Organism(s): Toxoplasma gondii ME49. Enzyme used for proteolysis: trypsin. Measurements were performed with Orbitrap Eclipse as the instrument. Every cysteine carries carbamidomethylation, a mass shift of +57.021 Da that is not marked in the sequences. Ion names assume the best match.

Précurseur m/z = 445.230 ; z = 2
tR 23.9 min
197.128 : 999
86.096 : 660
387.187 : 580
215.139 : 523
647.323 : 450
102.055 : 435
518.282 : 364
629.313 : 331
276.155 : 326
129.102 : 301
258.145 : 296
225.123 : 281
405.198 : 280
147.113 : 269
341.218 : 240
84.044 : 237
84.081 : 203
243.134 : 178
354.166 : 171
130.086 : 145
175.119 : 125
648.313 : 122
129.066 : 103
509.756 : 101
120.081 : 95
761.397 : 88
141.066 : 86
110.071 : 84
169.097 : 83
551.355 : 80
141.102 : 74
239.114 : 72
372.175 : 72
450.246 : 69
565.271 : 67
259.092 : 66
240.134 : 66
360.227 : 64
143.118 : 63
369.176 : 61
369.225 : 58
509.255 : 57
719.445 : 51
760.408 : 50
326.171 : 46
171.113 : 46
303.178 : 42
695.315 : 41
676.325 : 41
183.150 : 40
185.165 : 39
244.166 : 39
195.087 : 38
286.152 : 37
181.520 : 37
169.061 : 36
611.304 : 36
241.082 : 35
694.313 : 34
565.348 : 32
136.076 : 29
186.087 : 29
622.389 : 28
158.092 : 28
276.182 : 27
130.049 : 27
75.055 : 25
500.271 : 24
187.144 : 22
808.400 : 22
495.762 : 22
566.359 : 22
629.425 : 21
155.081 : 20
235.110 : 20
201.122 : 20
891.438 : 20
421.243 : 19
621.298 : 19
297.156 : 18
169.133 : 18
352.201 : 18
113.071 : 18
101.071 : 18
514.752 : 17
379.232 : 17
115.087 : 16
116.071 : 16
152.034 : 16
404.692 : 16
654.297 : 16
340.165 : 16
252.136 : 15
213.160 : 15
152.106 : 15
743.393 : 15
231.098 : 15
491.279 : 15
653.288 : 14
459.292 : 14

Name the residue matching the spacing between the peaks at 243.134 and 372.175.
Observed difference: 129.041. Matching residue: glutamate (E). Residue mass: 129.043.

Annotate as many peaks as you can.
84.044 imm(E-H2O)
84.081 imm(K-NH3)
86.096 imm(L/I)
102.055 a(1)
129.102 y(1)-H2O
130.086 y(1)-NH3
147.113 y(1)
215.139 a(2)
225.123 b(2)-H2O
231.098 int. EE-CO
241.082 int. EE-H2O
243.134 b(2)
258.145 y(2)-H2O
259.092 int. EE
276.155 y(2)
354.166 b(3)-H2O
372.175 b(3)
387.187 y(3)-H2O
405.198 y(3)
500.271 y(4)-H2O
518.282 y(4)
629.313 y(5)-H2O
647.323 y(5)
760.408 y(6)

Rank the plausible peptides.
ELEIEEK
Match probability: 99%
Not ruled out: -
Probable co-eluting peptide: VAPAPIPPK (2+, m/z 445.28): b(2) 171.113, y(2) 244.166, y(3) 341.218, y(5) 551.355, y(6) 622.389, y(7) 719.445